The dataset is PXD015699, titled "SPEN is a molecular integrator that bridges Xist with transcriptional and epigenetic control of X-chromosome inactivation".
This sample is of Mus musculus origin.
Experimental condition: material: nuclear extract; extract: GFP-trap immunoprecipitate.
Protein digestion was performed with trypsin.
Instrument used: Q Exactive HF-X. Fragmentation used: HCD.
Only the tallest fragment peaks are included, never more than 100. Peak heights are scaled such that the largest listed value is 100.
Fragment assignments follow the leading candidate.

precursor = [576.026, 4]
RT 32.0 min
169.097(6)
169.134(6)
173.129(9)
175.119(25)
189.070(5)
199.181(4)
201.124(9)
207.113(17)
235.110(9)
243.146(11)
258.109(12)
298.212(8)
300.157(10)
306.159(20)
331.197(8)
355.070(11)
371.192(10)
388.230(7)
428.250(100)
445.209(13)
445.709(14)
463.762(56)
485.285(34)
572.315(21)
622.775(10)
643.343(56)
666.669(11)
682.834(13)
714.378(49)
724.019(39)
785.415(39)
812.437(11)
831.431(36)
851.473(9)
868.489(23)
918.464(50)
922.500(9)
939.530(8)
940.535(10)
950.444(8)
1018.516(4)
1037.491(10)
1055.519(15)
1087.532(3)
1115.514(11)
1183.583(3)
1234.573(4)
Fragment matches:
- 175.119: y1 +R
- 388.230: y3 +VN
- 485.285: y4 +P
- 243.146: y4^2
- 572.315: y5 +S
- 831.431: y8 +STA
- 918.464: y9 +S
- 1055.519: y10 +H
- 1183.583: y11 +Q
- 666.669: y20^3
- 724.019: y22^3 +GD
- 189.070: b2 +MG
Proposed sequence: MGDGRAGAGMITQHSSTASPVNR, 99%
Mods: none | Chemical formula: C91H153N33O33S2 | Monoisotopic mass: 2300.0750 Da | Intensity explained: 30% | Bonds covered: 11 of 22 | Protein's organism: Mus musculus | Measured neutral mass: 2300.075 Da | Order not fixed by the main ion series: G4-T12, S16-A18, V21-N22
Probably mixed in: AGELKVVNGAAASQPPSK/3 at m/z 575.32, with b3 258.109, y3 331.197, b4 371.192, y4 428.250, y6 643.343, y7 714.378, y8 785.415, b9 868.489, b10 939.530